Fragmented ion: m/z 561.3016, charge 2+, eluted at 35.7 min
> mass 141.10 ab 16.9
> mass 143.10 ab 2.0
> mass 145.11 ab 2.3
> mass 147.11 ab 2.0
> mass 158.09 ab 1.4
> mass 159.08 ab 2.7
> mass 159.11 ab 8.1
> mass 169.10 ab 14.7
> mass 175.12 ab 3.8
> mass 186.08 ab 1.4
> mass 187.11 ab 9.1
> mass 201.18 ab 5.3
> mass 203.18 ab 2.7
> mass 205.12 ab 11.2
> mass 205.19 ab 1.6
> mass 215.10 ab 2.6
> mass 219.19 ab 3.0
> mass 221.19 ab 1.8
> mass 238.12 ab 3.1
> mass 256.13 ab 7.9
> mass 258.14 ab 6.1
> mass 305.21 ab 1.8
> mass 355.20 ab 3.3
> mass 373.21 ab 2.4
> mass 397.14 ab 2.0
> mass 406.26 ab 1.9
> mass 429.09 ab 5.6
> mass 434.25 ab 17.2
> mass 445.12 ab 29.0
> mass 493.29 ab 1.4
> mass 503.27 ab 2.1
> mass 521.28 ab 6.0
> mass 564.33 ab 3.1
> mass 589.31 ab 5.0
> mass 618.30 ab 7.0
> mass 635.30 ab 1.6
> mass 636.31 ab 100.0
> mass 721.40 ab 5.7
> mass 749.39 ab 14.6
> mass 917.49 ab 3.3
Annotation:
y2 +SV: 205.12
y4 +PA: 373.21
b1 +[iTRAQ8plex]-E: 434.25
b2 +S: 521.28
b3 +D: 636.31
b4 +I: 749.39
b6 +PA: 917.49
y2-H2O: 187.11
y3-H2O: 258.14
y4-H2O: 355.20
b2-H2O: 503.27
b3-H2O: 618.30
a1: 406.26
a2: 493.29
a4: 721.40
int. PA-CO: 141.10
int. AS: 159.08
int. PA: 169.10
int. PAS-H2O: 238.12
int. PAS: 256.13
whole tag: 305.21
Plausible peptides:
  [iTRAQ8plex]-ESDIPASV - 99%
Formula: C41[13C]7H80N11[15N]O18 | Theoretical neutral mass: 1120.5919 Da | Bonds covered: 5 of 7 | Order not shown by the fragments: P5-A6, S7-V8

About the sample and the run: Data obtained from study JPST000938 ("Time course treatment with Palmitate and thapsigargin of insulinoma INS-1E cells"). Sample source (organism): Rattus rattus. Sample conditions: material: INS-1E insulinoma cells; strain: INS-1E. Protease: trypsin. The measurements used LTQ Orbitrap Velos as the mass spectrometer and HCD for fragmentation.